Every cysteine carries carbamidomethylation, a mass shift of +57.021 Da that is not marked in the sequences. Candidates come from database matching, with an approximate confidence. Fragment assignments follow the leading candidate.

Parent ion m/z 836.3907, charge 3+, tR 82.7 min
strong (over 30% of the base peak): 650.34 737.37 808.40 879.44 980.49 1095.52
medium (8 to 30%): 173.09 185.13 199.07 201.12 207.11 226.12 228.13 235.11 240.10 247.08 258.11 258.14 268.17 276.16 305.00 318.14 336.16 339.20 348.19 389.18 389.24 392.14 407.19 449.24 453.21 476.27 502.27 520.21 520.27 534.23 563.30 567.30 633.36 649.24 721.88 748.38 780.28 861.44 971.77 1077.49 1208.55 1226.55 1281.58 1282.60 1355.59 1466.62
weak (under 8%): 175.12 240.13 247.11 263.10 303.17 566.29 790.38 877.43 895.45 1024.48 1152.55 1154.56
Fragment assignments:
int. TA	173.09
b2	185.13
int. SL	201.12
int. AY-28	207.11
int. AY	235.11
int. MD	247.08
y2-18	258.14
int. DF	263.10
y2	276.16
b3	348.19
y3	389.24
int. DFE	392.14
y4	476.27
y5	563.30
y6	650.34
y7	737.37
y8-18	790.38
y8	808.40
y9-18	861.44
y9	879.44
y10	980.49
y11-18	1077.49
y11	1095.52
y12-18	1208.55
y12	1226.55
y13	1355.59
y14-18	1466.62
Putative peptide: LAYVALDFEQ[Deamidated]EMDTAASSSSLEK picked at isotope +1 - more likely than not, 80%; alternatively LAYVALDFEQEMDTAASSSSLEK picked at isotope +2 - less likely, 10%
A deamidated peptide is hard to tell from a heavier isotope of the unmodified one.
Measured neutral mass: 2506.150 Da (M+1 peak)

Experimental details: Digestion of the proteins employed trypsin. Data were collected with HCD fragmentation on Q Exactive HF-X.